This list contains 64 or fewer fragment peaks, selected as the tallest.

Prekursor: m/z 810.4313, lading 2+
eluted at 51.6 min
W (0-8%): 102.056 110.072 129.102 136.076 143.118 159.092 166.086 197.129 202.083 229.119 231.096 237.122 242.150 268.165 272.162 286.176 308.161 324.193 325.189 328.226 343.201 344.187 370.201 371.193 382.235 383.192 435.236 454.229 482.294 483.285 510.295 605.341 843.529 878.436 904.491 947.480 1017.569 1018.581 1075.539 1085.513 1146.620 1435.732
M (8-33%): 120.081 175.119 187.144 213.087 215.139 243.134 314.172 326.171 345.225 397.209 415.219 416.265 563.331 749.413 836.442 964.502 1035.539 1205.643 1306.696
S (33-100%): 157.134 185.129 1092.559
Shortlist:
#1 ALETLGAQSWFAGLR (0.99)
Formula: C74H114N20O21 | Mass error: +0.8 ppm | Explained intensity: 77% | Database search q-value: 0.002 | Observed mass: 1618.848 Da
Fragment ions: y1+ at 175.12; y3+ at 345.23; y4+ at 416.27; y5+ at 563.33; y6+ at 749.41; y7+ at 836.44; y8+ at 964.50; y9+ at 1035.54; y10+ at 1092.56; y11+ at 1205.64; y12+ at 1306.70; y13+ at 1435.73; b2+ at 185.13; b3+ at 314.17; b4+ at 415.22; y8-NH3+ at 947.48; y10-NH3+ at 1075.54; b4-H2O+ at 397.21; b5-H2O+ at 510.30; a2+ at 157.13; a3+ at 286.18; int TL-CO at 187.14; int TL-H2O at 197.13; int ET-H2O at 213.09; int TL at 215.14; int ET at 231.10; int LGA at 242.15; int LE at 243.13; int TLG at 272.16; int TLGA at 343.20; immonium E at 102.06; immonium F at 120.08; immonium W at 159.09

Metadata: The proteins were cleaved with trypsin. Spectra were acquired on Q Exactive.